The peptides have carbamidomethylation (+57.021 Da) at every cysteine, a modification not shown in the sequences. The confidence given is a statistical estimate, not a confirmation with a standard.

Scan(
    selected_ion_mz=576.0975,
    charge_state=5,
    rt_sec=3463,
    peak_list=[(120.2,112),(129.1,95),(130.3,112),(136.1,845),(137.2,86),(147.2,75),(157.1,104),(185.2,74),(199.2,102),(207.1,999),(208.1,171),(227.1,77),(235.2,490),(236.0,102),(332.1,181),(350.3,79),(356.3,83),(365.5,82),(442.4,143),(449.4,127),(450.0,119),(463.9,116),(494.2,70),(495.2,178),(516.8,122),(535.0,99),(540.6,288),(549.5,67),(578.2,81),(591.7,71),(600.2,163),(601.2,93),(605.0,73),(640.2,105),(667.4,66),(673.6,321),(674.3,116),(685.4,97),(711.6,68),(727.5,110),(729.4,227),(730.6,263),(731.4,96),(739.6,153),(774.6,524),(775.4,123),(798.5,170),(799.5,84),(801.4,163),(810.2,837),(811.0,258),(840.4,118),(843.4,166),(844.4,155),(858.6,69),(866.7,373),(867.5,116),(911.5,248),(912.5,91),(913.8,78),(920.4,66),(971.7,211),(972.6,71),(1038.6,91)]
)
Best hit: AYATGPDKDLLLASDFNIKNPHYGQK
How sure: near certain
Mods: none
Precursor mass error: +0.2 ppm
Bond coverage: 10 of 25
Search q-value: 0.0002
Measured neutral mass: 2875.451 Da
Residues the ladder does not order: A1-Y2, A3-L11, S14-D15, F16-K19, P21-H22, G24-Q25
Assigned peaks: {"a2": 207.1, "Y immonium": 136.1, "y14^2": 810.2, "y13^2": 774.6, "b2": 235.2, "y15^2": 866.7, "y11^2": 673.6, "y14^3": 540.6, "y6": 729.4, "y3": 332.1, "y4": 495.2, "y7": 843.4, "b10^2 or y13^3": 516.8, "F immonium": 120.2, "y1-18": 129.1, "y15^3": 578.2, "y1": 147.2}

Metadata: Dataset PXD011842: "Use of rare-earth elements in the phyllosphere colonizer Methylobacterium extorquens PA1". Species: Methylorubrum extorquens PA1. Sample details: strain: PA1; material: bacterial cells. The protease used was trypsin. For these measurements the instrument was Orbitrap Fusion and fragmentation was done by HCD. Fragment masses are of low resolution, good to about 0.5 m/z.